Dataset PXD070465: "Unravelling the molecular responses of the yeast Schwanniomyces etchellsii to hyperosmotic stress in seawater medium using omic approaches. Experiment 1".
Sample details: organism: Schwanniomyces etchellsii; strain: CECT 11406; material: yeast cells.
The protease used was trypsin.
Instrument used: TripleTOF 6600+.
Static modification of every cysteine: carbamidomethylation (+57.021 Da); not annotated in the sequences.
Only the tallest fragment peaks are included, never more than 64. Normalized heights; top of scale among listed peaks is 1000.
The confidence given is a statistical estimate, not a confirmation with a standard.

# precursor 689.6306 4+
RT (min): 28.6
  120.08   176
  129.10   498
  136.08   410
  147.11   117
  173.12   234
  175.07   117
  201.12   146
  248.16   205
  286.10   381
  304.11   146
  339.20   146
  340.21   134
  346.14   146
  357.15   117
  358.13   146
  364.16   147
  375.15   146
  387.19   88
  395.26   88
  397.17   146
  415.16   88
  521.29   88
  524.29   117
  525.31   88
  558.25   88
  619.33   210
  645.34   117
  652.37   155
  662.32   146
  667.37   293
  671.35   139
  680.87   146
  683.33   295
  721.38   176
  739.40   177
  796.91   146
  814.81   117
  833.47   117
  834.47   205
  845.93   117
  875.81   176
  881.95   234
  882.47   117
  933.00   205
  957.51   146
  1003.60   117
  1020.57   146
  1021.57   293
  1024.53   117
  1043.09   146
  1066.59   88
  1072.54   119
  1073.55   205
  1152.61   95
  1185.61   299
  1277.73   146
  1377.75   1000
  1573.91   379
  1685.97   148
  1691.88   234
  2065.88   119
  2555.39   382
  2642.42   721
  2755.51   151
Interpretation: LSNQDLGDKVVIIAHKELVPFYEK
Chance of being right: 0.90
Formula: C127H203N31O37 | Mass error: -0.8 ppm | Intensity explained: 41% | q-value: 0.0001
Explained peaks: 1377.75 = b13-H2O, 2642.42 = y23, 129.10 = y1-H2O, 136.08 = imm(Y), 2555.39 = y22, 683.33 = y5, 834.47 = y14-H2O²⁺, 120.08 = imm(F), 1685.97 = y14, 201.12 = b2, 358.13 = int NQD, 680.87 = y11²⁺, 1043.09 = y18²⁺, 671.35 = b6, 147.11 = y1, 645.34 = y10²⁺, 1024.53 = y8, 1152.61 = y9, 558.25 = b5